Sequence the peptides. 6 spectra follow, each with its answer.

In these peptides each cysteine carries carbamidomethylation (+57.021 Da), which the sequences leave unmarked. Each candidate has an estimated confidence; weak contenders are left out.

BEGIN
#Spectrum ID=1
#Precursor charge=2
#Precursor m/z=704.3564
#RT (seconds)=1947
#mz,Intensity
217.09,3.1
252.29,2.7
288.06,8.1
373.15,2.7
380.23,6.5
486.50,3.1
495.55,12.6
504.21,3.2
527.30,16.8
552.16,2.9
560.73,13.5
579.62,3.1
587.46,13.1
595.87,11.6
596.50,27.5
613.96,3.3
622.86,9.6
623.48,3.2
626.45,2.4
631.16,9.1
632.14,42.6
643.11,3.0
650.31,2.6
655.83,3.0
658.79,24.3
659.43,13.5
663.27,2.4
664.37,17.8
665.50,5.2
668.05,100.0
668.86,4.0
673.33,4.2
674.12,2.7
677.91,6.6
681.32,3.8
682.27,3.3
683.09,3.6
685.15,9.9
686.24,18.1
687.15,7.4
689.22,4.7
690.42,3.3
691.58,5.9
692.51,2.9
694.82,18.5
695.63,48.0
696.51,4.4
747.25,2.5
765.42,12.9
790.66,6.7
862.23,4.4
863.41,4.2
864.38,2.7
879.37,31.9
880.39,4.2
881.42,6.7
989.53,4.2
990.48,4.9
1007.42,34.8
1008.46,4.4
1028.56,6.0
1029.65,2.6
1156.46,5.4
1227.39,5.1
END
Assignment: SEAIQNTHFQAR[Label:13C(6)] (prob. 99%)
Calculated mass: 1406.6998 Da; Precursor error: -1.1 ppm; Backbone bonds with an ion: 9 of 11
Identified fragments:
695.63 parent-H2O^2+
1007.42 y8
879.37 y7
596.50 y10^2+
664.37 y5
527.30 y4
560.73 y9^2+
587.46 y10-H2O^2+
765.42 y6
495.55 y8-H2O^2+
288.06 b3
881.42 b8
380.23 y3
1028.56 b9
1156.46 b10
665.50 y5 13C
990.48 y8-NH3
1008.46 y8 13C
989.53 y8-H2O
880.39 y7 13C
217.09 b2
252.29 y2
373.15 a4
1029.65 b9 13C

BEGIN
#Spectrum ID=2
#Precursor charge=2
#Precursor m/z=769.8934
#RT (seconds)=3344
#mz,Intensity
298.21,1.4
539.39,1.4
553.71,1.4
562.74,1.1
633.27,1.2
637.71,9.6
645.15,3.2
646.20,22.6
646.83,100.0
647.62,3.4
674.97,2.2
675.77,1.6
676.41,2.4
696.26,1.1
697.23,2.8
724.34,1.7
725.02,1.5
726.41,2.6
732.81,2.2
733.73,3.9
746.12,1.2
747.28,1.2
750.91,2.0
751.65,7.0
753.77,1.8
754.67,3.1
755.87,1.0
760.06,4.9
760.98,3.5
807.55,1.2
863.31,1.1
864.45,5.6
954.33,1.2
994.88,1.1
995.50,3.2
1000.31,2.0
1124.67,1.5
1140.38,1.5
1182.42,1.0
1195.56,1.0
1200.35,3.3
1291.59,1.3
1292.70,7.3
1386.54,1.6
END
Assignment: FVPAEMGMHTVSVK[Label:13C(6)] (prob. 99%)
Calculated mass: 1537.7728 Da; Precursor error: -0.4 ppm; Backbone bonds with an ion: 5 of 13
Identified fragments:
646.83 y12^2+
637.71 y12-H2O^2+
1292.70 y12
864.45 y8
1200.35 b11
995.50 y9
676.41 y6

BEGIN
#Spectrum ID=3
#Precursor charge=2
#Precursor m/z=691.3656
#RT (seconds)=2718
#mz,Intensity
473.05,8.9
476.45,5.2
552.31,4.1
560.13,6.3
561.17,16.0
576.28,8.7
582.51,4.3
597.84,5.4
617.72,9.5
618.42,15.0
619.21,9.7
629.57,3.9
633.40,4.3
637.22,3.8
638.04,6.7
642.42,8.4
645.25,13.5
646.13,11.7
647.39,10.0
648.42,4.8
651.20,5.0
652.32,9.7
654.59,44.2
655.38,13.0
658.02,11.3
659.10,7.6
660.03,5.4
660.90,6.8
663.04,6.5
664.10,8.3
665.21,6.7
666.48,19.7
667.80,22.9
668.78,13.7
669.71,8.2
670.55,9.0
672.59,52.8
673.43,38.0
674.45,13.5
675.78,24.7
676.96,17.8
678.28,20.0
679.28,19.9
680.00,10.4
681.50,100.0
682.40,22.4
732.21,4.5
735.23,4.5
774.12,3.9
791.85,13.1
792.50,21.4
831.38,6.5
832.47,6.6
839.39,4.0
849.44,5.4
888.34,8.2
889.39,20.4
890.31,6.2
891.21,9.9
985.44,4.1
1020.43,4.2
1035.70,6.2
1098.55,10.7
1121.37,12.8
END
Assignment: FLTEVGNSHIMK[Label:13C(6)] (prob. 90%)
Calculated mass: 1380.7167 Da; Precursor error: -0.0 ppm; Backbone bonds with an ion: 6 of 11
Identified fragments:
792.50 y7
1121.37 y10
1098.55 b10
647.39 b6
831.38 b8-NH3
648.42 b6 13C
1020.43 y9
985.44 b9

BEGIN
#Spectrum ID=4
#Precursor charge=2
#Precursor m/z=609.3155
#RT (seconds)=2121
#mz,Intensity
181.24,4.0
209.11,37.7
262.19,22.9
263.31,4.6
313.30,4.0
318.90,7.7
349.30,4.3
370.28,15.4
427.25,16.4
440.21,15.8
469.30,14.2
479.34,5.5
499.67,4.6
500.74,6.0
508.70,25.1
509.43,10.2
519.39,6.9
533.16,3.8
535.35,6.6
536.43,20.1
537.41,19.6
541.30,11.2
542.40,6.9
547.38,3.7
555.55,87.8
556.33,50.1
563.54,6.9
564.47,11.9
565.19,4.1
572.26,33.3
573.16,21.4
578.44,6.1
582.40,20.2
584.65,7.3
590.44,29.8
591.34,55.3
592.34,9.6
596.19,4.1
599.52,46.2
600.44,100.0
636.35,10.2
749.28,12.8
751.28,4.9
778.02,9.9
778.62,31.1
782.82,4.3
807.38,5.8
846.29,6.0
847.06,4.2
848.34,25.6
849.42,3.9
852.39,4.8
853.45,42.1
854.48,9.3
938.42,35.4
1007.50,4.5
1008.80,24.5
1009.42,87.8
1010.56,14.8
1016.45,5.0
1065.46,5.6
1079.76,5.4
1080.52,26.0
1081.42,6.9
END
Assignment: HAACPVLVGCK[Label:13C(6)] (prob. 99%)
Calculated mass: 1216.6152 Da; Precursor error: +1.0 ppm; Backbone bonds with an ion: 9 of 10
Identified fragments:
600.44 parent-H2O^2+
1009.42 y9
209.11 b2
938.42 y8
778.62 y7
1080.52 y10
848.34 b8
262.19 b3-H2O
582.40 y5
440.21 b4
370.28 y3
1010.56 y9 13C
469.30 y4
749.28 b7
636.35 b6
519.39 b5-H2O
1081.42 y10 13C
1065.46 b10
313.30 y2
181.24 a2
849.42 b8 13C

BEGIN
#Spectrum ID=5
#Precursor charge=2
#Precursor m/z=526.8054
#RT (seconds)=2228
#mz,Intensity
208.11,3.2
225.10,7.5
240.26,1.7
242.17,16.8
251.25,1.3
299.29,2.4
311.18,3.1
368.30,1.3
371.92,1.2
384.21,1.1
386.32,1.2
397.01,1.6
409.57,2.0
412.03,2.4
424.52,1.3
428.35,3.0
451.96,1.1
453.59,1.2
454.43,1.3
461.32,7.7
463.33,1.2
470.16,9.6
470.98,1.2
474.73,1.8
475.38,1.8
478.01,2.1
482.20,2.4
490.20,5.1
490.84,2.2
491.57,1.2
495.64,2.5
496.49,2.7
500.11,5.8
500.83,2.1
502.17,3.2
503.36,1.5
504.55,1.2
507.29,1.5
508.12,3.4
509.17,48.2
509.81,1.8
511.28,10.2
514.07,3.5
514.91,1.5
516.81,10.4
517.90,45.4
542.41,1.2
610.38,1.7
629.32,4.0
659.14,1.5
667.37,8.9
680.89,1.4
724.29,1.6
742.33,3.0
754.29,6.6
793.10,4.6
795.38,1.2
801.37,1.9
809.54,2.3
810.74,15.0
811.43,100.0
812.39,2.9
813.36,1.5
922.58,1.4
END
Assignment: LQGSGVSLASK[Label:13C(6)] (prob. 99%)
Calculated mass: 1051.5969 Da; Precursor error: -0.6 ppm; Backbone bonds with an ion: 7 of 10
Identified fragments:
811.43 y9
517.90 parent-H2O^2+
242.17 b2
511.28 y5
470.16 y10^2+
667.37 y7
225.10 b2-NH3
629.32 b7
311.18 y3
742.33 b8
812.39 y9 13C
299.29 b3

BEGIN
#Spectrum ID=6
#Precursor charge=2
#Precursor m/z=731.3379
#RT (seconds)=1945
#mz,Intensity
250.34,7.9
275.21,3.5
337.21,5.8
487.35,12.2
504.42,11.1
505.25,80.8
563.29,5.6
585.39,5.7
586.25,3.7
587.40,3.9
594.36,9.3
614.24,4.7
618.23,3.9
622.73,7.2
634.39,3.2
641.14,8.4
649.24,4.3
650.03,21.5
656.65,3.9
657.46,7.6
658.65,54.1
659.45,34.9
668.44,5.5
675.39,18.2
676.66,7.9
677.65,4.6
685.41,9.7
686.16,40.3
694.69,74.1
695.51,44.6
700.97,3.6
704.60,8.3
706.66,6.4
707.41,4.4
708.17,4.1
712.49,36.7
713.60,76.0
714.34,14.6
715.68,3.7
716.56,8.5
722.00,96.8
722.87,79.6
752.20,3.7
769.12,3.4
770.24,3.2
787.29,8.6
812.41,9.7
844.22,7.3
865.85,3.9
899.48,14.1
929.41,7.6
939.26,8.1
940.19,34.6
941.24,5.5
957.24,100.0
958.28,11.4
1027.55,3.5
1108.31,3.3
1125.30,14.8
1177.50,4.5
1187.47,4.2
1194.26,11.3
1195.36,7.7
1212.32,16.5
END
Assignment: CNCQSHGIPASPK[Label:13C(6)] (prob. 99%)
Calculated mass: 1460.6596 Da; Precursor error: +1.1 ppm; Backbone bonds with an ion: 9 of 12
Identified fragments:
957.24 b8
722.00 parent-H2O^2+
505.25 y5
650.03 b5
675.39 y7
1212.32 b11
1125.30 b10
899.48 y9
487.35 y5-H2O
958.28 b8 13C
1194.26 b11-H2O
812.41 y8
594.36 y11^2+
787.29 b6
939.26 b8-H2O
657.46 y7-H2O
844.22 b7
337.21 y3
1187.47 y11
618.23 y6
1027.55 y10
769.12 b6-H2O
1108.31 b10-NH3

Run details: Derived from Mus musculus. The proteins were cleaved with trypsin. The mass spectrometer was LTQ Orbitrap. Fragments were measured at unit resolution, so match them within 0.5 m/z.